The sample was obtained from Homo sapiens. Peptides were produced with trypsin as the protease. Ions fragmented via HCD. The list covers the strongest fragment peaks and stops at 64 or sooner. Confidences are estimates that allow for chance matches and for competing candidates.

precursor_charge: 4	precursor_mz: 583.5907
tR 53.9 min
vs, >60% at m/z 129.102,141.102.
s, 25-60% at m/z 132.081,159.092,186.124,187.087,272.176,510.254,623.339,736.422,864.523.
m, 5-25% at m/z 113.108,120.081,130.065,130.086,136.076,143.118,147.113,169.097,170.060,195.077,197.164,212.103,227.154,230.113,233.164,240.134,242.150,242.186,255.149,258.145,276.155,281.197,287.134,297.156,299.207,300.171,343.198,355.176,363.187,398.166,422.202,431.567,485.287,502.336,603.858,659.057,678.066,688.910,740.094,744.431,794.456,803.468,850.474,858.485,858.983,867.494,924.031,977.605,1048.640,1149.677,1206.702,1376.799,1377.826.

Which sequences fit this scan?
LWGKLQTQGLGTALKILFSEK
Posterior probability: 99%

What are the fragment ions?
{"120.081": "Imm-F", "129.102": "y1-H2O+", "130.086": "y1-NH3+", "147.113": "y1+", "159.092": "Imm-W", "186.124": "internal-GK", "212.103": "internal-QT-H2O", "230.113": "internal-QT", "242.150": "internal-LQ", "242.186": "internal-KL", "258.145": "y2-H2O+", "272.176": "a2+", "276.155": "y2+", "287.134": "internal-TQG", "299.207": "internal-GKL", "300.171": "b2+", "343.198": "internal-LQT", "363.187": "y3+", "485.287": "b4+", "502.336": "internal-KILF", "510.254": "y4+", "603.858": "y11++", "623.339": "y5+", "659.057": "y18+++", "678.066": "y19+++", "688.910": "y13++", "736.422": "y6+", "740.094": "y20+++", "744.431": "y14-NH3++", "794.456": "y15-H2O++", "803.468": "y15++", "858.485": "y16-H2O++", "858.983": "y16-NH3++", "864.523": "y7+", "867.494": "y16++", "924.031": "y17++", "977.605": "y8+", "1048.640": "y9+", "1149.677": "y10+", "1206.702": "y11+", "1376.799": "y13+"}

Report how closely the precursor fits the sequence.
The deviation from the calculated m/z of 583.5913 is -1.1 ppm.

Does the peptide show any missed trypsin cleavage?
2 skipped, after K4 and K15.

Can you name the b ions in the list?
b2 and b4.